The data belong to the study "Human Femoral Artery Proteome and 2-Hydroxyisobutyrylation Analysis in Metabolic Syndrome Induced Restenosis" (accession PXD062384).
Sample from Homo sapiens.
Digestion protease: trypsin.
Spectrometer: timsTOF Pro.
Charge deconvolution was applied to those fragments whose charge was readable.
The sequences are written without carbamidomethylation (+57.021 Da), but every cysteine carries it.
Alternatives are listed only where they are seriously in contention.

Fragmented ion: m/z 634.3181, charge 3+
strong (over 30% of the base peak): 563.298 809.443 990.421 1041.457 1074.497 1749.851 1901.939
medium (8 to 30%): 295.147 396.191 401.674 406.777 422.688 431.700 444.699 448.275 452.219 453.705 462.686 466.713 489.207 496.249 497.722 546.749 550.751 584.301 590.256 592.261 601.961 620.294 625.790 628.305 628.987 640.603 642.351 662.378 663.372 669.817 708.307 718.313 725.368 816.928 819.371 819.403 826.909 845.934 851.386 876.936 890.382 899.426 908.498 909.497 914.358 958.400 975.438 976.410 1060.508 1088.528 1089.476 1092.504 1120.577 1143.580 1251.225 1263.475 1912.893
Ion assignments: 295.15 -> b5 2+ | 401.67 -> b7-NH3 2+ | 444.70 -> b8-H2O 2+ | 448.28 -> y4 | 452.22 -> b4 | 453.71 -> b8 2+ | 546.75 -> b10 2+ | 563.30 -> y5 | 620.29 -> b11 2+ | 628.31 -> parent-H2O 3+ | 662.38 -> y6 | 669.82 -> b12 2+ | 718.31 -> b6 | 725.37 -> y13 2+ | 809.44 -> y7 | 819.37 -> b7 | 908.50 -> y8 | 975.44 -> b9-H2O | 976.41 -> b9-NH3 | 1074.50 -> b10-H2O | 1092.50 -> b10
Match: NHSLHETSSVFVDSLTK (0.99)
PTMs: none
Explained intensity: 34%
Bond coverage: 10 of 16
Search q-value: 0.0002
Observed mass: 1899.932 Da
Termini: one end was not made by the enzyme